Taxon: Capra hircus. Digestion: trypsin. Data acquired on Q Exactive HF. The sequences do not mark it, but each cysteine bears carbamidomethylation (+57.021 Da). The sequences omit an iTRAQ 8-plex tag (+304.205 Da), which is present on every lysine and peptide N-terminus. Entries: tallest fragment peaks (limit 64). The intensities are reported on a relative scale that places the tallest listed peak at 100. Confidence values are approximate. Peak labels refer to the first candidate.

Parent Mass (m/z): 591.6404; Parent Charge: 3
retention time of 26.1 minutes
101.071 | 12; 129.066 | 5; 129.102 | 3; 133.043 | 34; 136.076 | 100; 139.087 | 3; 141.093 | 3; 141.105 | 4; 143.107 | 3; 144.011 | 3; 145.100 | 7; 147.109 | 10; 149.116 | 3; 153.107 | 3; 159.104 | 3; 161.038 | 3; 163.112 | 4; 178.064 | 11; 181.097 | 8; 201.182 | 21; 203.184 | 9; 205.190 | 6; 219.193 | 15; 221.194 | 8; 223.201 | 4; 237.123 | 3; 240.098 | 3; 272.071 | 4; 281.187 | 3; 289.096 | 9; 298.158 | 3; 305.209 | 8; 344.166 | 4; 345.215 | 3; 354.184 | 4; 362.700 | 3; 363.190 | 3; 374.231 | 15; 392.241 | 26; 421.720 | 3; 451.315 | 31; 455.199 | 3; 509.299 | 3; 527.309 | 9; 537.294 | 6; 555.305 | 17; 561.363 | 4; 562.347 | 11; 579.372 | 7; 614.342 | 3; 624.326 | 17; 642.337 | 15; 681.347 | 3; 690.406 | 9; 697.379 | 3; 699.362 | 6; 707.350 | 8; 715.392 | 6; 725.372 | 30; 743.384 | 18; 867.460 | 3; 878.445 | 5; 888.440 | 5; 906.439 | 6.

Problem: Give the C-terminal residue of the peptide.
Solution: Lysine [K].

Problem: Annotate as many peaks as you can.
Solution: 451.32 (y1 +K) | 579.37 (y2 +Q) | 867.46 (y4 +CQ) | 392.24 (b1 +S) | 555.31 (b2 +Y) | 642.34 (b3 +S) | 743.38 (b4 +T) | 906.44 (b5 +Y) | 561.36 (y2-H2O) | 562.35 (y2-NH3) | 690.41 (y3-NH3) | 537.29 (b2-H2O) | 624.33 (b3-H2O) | 725.37 (b4-H2O) | 888.44 (b5-H2O) | 527.31 (a2) | 614.34 (a3) | 715.39 (a4) | 878.45 (a5) | 289.10 (internal CQ) | 101.07 (imm(Q)) | 133.04 (imm(C(cam))) | 136.08 (imm(Y)) | 305.21 (cleaved tag)

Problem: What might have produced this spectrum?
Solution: SYSTYCQQK
Reliability: 99%